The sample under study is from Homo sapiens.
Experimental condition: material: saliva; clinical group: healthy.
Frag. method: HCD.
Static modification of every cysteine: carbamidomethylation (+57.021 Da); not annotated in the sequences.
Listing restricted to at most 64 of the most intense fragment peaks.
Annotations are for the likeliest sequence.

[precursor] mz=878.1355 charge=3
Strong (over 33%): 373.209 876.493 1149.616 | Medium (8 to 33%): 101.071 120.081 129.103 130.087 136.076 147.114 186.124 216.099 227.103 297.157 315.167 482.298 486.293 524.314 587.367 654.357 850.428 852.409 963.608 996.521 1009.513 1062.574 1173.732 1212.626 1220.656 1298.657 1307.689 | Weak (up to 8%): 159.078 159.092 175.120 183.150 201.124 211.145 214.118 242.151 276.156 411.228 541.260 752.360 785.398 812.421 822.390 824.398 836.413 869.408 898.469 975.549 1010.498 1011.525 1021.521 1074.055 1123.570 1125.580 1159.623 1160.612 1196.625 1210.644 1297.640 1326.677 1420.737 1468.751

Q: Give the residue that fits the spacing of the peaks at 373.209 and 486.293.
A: The spacing of 113.084 matches leucine or isoleucine (L/I), whose residue mass is 113.084.

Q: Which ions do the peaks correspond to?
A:
m/z 101.07: a1
m/z 129.10: y1-H2O
m/z 130.09: y1-NH3
m/z 136.08: imm(Y)
m/z 147.11: y1
m/z 159.08: internal-SA
m/z 183.15: internal-LP-CO
m/z 201.12: internal-LS
m/z 211.15: internal-LP
m/z 216.10: b2
m/z 227.10: internal-PE
m/z 276.16: y2
m/z 297.16: b3-H2O
m/z 315.17: b3
m/z 373.21: y3
m/z 411.23: b4-NH3
m/z 486.29: y4
m/z 524.31: b5-NH3
m/z 654.36: y12^2
m/z 876.49: y7
m/z 975.55: y8
m/z 1062.57: y9
m/z 1074.06: b20^2
m/z 1149.62: y10
m/z 1159.62: y21^2
m/z 1212.63: b11
m/z 1220.66: y11
m/z 1307.69: y12

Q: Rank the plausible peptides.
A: QSVLLMKPDAELSASSVYNLLPEK
P(correct): 99%
Not ruled out: none in contention

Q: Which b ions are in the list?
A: b2, b3, b11 and b20.

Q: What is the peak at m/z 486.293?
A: The m/z 486.293 peak is y4, meaning the last 4 residues (LPEK), charge 1+.

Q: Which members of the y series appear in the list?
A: y1, y2, y3, y4, y7, y8, y9, y10, y11, y12 and y21.